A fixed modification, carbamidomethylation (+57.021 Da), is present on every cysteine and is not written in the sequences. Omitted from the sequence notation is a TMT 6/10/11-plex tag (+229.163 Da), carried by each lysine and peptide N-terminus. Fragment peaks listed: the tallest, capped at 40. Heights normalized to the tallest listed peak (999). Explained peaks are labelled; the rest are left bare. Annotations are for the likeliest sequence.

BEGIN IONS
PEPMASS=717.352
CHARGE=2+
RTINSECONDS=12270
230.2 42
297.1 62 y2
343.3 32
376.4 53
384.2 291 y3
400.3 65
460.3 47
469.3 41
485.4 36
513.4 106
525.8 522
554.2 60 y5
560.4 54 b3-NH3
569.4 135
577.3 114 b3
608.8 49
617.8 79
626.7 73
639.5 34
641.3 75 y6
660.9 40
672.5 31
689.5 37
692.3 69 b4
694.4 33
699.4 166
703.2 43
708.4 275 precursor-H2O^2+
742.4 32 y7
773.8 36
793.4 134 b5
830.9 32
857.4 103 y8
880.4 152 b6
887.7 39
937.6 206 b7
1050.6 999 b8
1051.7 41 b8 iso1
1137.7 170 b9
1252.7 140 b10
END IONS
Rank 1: FSIDTSGISDY
Match confidence: 99%
Matched intensity: 63%
Backbone bonds with an ion: 8 of 10
From protein: Murinoglobulin 1 like 1 (Mug5, A0A8I5Y1T7)
Protein positions: 394-404

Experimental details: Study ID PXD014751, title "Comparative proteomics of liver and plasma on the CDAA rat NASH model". The specimen is from Rattus norvegicus. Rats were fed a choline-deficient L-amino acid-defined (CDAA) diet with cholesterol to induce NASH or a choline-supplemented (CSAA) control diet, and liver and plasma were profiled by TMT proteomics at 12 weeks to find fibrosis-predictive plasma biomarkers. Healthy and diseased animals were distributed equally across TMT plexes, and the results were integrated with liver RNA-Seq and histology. Experimental condition: strain: Han Wistar (RjHan:WI); time: 12 weeks on diet; diet: CDAA and CSAA animals mixed in one TMT plex. Digested with trypsin. Instrument = Orbitrap Fusion Lumos; fragmentation = CID. Fragment masses are of low resolution, good to about 0.5 m/z.